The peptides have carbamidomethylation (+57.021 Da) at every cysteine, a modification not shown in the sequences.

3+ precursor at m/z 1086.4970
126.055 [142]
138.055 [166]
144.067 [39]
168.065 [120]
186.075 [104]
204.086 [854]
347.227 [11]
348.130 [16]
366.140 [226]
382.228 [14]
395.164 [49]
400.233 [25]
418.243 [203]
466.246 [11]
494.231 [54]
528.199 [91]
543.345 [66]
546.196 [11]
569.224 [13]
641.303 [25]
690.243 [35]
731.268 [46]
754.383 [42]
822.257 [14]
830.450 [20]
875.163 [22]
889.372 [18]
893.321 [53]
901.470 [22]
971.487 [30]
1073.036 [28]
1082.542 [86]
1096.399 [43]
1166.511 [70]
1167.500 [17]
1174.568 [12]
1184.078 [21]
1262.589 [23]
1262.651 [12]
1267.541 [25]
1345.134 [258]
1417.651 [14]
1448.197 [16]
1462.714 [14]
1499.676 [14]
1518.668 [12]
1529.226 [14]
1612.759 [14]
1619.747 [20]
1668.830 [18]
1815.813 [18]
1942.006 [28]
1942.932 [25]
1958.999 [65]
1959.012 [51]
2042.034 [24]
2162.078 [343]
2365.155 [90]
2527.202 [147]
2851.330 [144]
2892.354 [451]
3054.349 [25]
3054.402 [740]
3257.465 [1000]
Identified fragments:
347.227 y3 +TVK
543.345 y5 +PV
830.450 y8 +GTE
395.164 b4
494.231 b5 +V
641.303 b6 +F
754.383 b7 +L
1612.759 b15
138.055 ox HexNAc fragment
168.065 ox HexNAc-2H2O
186.075 ox HexNAc-H2O
204.086 ox HexNAc
366.140 ox HexHexNAc
1345.134 Y4^2+
1958.999 Y0
2162.078 Y1
2365.155 Y2
2527.202 Y3
3257.465 precursor
Putative IDs:
#1 DAAHVFLFNN(HexNAc4Hex3)GTEPVTVK, highly likely, 90%
Mods: an N-glycan of composition HexNAc4Hex3 on N10 | Chemical formula: C139H217N27O62 | Calculated mass: 3256.4657 Da | Intensity explained: 57% | Backbone bonds with an ion: 7 of 17

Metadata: Sample details: organism: Physcomitrella patens. Proteins were proteolysed with trypsin. The instrument was TripleTOF 5600.